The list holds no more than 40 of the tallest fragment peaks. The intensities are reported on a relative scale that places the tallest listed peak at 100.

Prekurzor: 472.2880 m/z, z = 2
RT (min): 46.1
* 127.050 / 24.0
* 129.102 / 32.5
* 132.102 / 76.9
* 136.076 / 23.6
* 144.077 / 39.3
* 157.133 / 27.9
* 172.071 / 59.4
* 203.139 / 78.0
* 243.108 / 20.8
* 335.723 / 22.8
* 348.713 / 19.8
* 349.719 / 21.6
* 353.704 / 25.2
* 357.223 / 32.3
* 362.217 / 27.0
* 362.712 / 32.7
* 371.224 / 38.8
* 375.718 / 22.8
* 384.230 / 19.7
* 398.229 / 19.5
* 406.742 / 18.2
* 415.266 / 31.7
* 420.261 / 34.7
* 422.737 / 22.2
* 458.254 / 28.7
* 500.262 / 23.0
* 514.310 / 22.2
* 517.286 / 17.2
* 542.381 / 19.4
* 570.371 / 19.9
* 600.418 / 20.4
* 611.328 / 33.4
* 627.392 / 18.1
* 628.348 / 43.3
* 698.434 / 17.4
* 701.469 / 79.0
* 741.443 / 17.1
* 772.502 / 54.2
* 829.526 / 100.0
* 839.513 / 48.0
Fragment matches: 132.102 = y1, 203.139 = y2, 600.418 = y5, 701.469 = y6, 772.502 = y7, 829.526 = y8, 415.266 = y8^2, 172.071 = b2, 243.108 = b3, 500.262 = b5, 628.348 = b6, 741.443 = b7, 371.224 = b7^2, 406.742 = b8^2, 611.328 = b6-17, 362.217 = b7-18^2, 362.712 = b7-17^2, 398.229 = b8-17^2, 144.077 = a2
Peptide candidates:
#1 NGATRKLAL	99%
Chemical formula: C40H74N14O12; Theoretical neutral mass: 942.5611 Da; Explained intensity: 61%; Bonds covered: 8 of 8; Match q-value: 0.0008; Taxon: Homo sapiens; Observed mass: 942.561 Da; Order not fixed by the main ion series: none

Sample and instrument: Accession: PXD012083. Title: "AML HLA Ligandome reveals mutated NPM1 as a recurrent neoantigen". The sample under study is from Homo sapiens. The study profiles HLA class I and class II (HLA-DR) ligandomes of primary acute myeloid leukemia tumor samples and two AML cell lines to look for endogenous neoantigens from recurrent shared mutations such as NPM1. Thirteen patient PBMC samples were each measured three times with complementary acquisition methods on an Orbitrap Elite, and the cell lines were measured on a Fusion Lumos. Sample conditions: material: peripheral blood mononuclear cells; clinical group: acute myeloid leukemia; extract: HLA-bound peptides (immunoprecipitation). No protease was used to prepare these peptides. Fragmentation by HCD.